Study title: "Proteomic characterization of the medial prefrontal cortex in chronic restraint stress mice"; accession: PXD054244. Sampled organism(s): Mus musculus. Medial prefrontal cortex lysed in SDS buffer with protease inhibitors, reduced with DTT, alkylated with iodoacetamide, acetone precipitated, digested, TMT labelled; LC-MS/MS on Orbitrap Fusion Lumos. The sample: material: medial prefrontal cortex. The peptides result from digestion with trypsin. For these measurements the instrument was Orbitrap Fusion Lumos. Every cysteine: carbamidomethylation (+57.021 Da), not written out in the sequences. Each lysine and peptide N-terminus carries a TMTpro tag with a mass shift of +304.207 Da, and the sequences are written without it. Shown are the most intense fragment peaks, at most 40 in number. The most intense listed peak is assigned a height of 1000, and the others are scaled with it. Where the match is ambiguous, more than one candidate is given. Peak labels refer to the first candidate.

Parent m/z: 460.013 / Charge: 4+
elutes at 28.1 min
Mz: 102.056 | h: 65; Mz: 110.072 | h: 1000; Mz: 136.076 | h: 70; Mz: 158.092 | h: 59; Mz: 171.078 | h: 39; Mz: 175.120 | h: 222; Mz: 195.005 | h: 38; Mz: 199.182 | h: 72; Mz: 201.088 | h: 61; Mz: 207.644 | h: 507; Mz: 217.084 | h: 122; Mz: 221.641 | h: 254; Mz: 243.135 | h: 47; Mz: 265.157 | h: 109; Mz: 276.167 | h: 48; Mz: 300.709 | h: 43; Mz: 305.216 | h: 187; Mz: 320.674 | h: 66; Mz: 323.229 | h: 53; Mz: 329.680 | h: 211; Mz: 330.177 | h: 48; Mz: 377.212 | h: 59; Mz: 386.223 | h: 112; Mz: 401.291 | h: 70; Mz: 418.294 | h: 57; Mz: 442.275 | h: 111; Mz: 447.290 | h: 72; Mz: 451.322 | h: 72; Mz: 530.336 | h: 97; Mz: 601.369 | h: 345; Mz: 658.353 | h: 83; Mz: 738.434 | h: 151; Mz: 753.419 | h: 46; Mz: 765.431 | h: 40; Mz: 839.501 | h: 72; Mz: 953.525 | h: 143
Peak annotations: 102.056 immonium E, 110.072 immonium H, 158.092 y1-NH3, 175.120 y1, 201.088 internal-AE, 217.084 internal-SE, 221.641 b1++, 243.135 internal-EL, 265.157 b2++, 305.216 whole tag, 320.674 b3-H2O++, 329.680 b3++, 377.212 b4-H2O++, 386.223 b4++, 401.291 y3, 442.275 b1, 530.336 y4, 601.369 y5, 658.353 b3, 738.434 y6, 753.419 b4-H2O, 953.525 y8
Possible peptides:
1) HSELINTHAELLR 99%
Mods: only the fixed ones
Formula: C74[13C]7H134N22[15N]2O24
Calculated monoisotopic mass: 1836.0178 Da
Intensity explained: 75%
Bonds covered: 10 of 12
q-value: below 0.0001
Protein match: Huntingtin-interacting protein 1-related protein (Hip1r, Q9JKY5)
Position in protein: 454-466